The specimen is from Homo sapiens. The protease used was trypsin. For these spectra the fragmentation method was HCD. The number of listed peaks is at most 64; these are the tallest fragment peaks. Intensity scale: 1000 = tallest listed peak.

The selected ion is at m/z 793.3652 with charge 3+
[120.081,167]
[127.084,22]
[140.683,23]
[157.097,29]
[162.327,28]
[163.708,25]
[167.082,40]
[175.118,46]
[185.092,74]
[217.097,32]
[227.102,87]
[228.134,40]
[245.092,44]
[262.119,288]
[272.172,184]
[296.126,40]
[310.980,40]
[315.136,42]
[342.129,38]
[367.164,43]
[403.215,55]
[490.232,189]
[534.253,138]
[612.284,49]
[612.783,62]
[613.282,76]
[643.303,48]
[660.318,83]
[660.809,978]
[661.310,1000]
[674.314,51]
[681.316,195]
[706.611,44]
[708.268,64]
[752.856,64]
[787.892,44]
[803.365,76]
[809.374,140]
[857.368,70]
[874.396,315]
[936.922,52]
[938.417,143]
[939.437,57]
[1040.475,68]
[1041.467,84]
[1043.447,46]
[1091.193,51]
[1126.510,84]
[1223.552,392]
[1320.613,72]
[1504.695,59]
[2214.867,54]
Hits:
- FNLDPESAPSPPSTQ(+0.98)QFMMPR 95%
Mods: deamidation on Q15 | Monoisotopic mass: 2377.0719 Da | Mass error: +0.8 ppm | Share of listed intensity explained: 86% | Source protein: Protein FAM13C (FAM13C, Q8NE31) | Organism: Homo sapiens | Neutral mass: 2377.074 Da | Order taken from the database: F1-N2, L3-D4, P5-S7, P9-S10, S13-T14
Identified fragments: 120.081 is imm F, 157.097 is int(PS-CO), 167.082 is int(PS-H2O), 175.118 is y1, 185.092 is int(PS), 227.102 is int(PE), 228.134 is int(NL), 245.092 is b2-NH3, 262.119 is b2, 272.172 is y2, 342.129 is int(DPE), 403.215 is y3, 490.232 is b4, 534.253 is y4, 612.284 is y10^2, 612.783 is y10^2 M+1, 613.282 is y10^2 M+2, 660.809 is y11^2, 661.310 is y11^2 M+1, 681.316 is y5, 752.856 is y13^2, 803.365 is b7, 809.374 is y6, 857.368 is b8-NH3, 874.396 is b8, 938.417 is y7, 1040.475 is b10-H2O, 1041.467 is b10-NH3, 1126.510 is y9, 1223.552 is y10, 1320.613 is y11, 1504.695 is y13